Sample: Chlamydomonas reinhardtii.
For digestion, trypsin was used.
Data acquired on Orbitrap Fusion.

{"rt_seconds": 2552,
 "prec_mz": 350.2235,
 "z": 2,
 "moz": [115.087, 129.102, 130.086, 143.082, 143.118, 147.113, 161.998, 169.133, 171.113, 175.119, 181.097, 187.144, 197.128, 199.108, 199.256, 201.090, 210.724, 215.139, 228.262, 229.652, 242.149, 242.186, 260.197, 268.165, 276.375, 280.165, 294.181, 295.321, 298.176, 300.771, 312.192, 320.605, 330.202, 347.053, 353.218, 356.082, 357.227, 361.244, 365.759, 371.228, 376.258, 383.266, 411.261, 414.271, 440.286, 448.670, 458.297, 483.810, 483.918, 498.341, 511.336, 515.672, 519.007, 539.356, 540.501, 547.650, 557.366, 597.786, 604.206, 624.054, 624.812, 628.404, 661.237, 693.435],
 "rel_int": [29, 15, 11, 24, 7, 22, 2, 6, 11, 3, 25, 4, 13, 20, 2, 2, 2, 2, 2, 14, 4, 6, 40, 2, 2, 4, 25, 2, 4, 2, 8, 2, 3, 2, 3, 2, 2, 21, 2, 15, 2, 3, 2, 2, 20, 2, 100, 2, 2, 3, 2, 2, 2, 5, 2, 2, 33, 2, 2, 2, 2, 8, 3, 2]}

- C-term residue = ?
  Residue: lysine (K).

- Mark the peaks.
  y1 = 147.11, y2 = 260.20, y3 = 361.24, y4 = 458.30, y4²⁺ = 229.65, y5 = 557.37, y6 = 628.40, b2 = 143.08, b3 = 242.15, y1-H2O = 129.10, y1-NH3 = 130.09, y2-H2O = 242.19, y4-H2O = 440.29, y5-H2O = 539.36, a2 = 115.09, int(AV-CO) = 143.12, int(VP-CO) = 169.13, int(AV) = 171.11, int(PT-H2O) = 181.10, int(TL-CO) = 187.14, int(VP) = 197.13, int(PT) = 199.11, int(TL) = 215.14, int(AVP) = 268.17, int(VPT-H2O) = 280.17, int(PTL-H2O) = 294.18, int(VPT) = 298.18, int(PTL) = 312.19, int(VPTL) = 411.26

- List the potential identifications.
  AAVPTLK
Posterior probability: 99%
Close rivals: -

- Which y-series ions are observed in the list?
  y1, y2, y3, y4, y5 and y6.

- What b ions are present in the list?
  b2 and b3.